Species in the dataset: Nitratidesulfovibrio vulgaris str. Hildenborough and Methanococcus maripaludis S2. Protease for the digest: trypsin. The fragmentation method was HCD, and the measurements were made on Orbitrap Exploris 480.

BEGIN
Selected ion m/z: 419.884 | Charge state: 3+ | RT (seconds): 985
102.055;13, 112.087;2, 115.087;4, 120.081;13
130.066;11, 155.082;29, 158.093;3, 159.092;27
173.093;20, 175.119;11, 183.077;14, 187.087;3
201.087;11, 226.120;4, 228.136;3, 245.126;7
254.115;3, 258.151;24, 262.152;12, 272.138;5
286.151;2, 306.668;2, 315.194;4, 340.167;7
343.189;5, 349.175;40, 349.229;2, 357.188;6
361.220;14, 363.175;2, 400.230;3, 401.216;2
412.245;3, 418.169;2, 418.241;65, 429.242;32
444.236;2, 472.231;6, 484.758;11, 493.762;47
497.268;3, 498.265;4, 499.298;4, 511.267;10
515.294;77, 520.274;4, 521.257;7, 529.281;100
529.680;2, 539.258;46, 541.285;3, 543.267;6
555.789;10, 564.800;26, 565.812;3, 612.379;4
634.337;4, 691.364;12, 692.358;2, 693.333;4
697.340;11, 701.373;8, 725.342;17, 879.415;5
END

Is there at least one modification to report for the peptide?
None to report.

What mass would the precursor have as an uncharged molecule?
1256.630 Da; that is (m/z − 1.00728) times 3.

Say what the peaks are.
- 102.055: a1
- 112.087: immonium R-NH3
- 155.082: internal PG
- 158.093: y1-NH3
- 159.092: immonium W
- 173.093: a2
- 175.119: y1
- 183.077: b2-H2O
- 201.087: b2
- 245.126: y2-NH3
- 254.115: b3-H2O
- 258.151: y5++
- 262.152: y2
- 286.151: internal ER
- 315.194: internal RW-CO
- 343.189: internal RW
- 357.188: internal AER
- 361.220: y3
- 363.175: b6-H2O++
- 400.230: y4-H2O
- 401.216: y4-NH3
- 418.241: y4
- 429.242: y7++
- 472.231: internal ERW
- 484.758: y8-H2O++
- 493.762: y8++
- 498.265: y5-NH3
- 515.294: y5
- 520.274: y9-H2O++
- 529.281: y9++
- 539.258: b5-H2O
- 543.267: internal AERW
- 555.789: y10-H2O++
- 564.800: y10++
- 701.373: y6
- 725.342: b6-H2O
- 879.415: b8-H2O

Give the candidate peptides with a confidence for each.
1. EAAERWPGVSR 99%

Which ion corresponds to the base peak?
The ion y9++ gives the peak at m/z 529.281; it corresponds to the last 9 residues (AERWPGVSR), charge 2+.